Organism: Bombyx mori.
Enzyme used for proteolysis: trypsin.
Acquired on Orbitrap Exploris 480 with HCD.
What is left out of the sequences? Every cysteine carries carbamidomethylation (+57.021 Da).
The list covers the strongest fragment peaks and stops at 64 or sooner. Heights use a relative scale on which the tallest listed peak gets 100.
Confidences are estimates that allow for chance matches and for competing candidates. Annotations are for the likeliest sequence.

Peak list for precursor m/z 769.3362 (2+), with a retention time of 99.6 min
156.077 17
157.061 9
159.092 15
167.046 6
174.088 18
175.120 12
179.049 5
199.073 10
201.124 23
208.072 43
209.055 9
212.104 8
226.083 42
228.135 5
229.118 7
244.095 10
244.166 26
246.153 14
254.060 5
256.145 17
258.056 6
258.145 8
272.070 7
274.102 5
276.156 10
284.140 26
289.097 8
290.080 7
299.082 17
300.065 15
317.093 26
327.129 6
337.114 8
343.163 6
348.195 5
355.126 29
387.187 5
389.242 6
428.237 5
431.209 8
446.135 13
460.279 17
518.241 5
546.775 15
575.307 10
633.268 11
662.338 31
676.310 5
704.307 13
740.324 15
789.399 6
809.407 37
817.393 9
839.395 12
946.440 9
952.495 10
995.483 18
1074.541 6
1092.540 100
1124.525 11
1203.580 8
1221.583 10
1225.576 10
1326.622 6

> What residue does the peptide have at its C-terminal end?
Lysine, i.e. K.

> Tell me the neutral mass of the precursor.
1536.658 Da [(m/z − 1.00728) × 2].

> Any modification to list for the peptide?
Reportable modification: yes; acetylation on the N-terminus.

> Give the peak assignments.
1092.54 -> y9+, 809.41 -> y7+, 662.34 -> y6+, 284.14 -> int PW, 317.09 -> b2+, 995.48 -> y8+, 299.08 -> b2-H2O+, 460.28 -> y4+, 256.15 -> int PW-CO, 159.09 -> Imm-W, 546.78 -> y9++, 300.07 -> b2-NH3+, 446.14 -> b3+, 704.31 -> int PWFSDA, 633.27 -> int PWFSD, 276.16 -> y2+, 575.31 -> y5+, 1221.58 -> y10+, 157.06 -> b1+, 258.15 -> y2-H2O+, 1203.58 -> y10-H2O+, 289.10 -> a2+, 431.21 -> int PWF, 290.08 -> int CE, 272.07 -> int CE-H2O, 389.24 -> y3+, 274.10 -> int SDA, 518.24 -> int PWFS, 387.19 -> int SDAL

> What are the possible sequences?
(+42.01)-NCEPWFSDALEK (0.85)

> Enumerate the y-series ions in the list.
y2, y3, y4, y5, y6, y7, y8, y9 and y10.

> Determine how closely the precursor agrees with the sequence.
The m/z calculates to 769.3350, so the error is +1.5 ppm.